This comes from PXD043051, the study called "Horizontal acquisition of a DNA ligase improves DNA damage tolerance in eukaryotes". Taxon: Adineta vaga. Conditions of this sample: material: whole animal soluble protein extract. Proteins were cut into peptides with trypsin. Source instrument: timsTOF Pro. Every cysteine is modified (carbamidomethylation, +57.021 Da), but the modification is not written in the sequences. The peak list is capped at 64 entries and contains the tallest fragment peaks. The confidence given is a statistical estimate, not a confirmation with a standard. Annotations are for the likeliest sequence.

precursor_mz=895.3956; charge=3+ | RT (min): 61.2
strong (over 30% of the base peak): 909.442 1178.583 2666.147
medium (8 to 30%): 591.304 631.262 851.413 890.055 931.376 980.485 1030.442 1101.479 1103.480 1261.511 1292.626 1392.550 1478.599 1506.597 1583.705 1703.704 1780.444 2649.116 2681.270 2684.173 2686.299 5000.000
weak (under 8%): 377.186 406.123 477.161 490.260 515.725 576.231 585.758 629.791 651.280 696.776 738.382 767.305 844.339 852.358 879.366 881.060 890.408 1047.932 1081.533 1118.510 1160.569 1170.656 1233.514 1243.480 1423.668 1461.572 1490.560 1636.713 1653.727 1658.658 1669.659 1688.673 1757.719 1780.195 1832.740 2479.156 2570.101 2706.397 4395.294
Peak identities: {"490.26": "y4", "591.30": "y5 +T", "738.38": "y6 +F", "909.44": "y8 +GN", "980.49": "y9 +A", "1081.53": "y10 +T", "1178.58": "y11 +P", "1292.63": "y12 +N", "1423.67": "y13 +M", "1583.71": "y14 +C", "931.38": "b7", "1030.44": "b8 +V", "515.73": "b8(2+)", "1101.48": "b9 +A", "1261.51": "b10 +C", "631.26": "b10(2+)", "1392.55": "b11 +M", "696.78": "b11(2+)", "1506.60": "b12 +N", "1832.74": "b16", "1160.57": "y11-H2O", "1636.71": "y15-H2O", "844.34": "b14-NH3(2+)", "1757.72": "b15-H2O", "879.37": "b15-H2O(2+)", "1233.51": "a10", "1478.60": "a12", "2684.17": "p", "406.12": "internal CMN", "477.16": "internal ACMN"}
Candidate peptides:
  DIHNCQYVACMNPTAGNFTIDSR (0.99)
Mods: only the fixed ones
Calculated monoisotopic mass: 2683.1577 Da
Share of listed intensity explained: 60%
Backbone bonds with an ion: 13 of 22
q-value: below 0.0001
Neutral mass: 2683.165 Da
Order not shown by the fragments: D1-Y7, I20-R23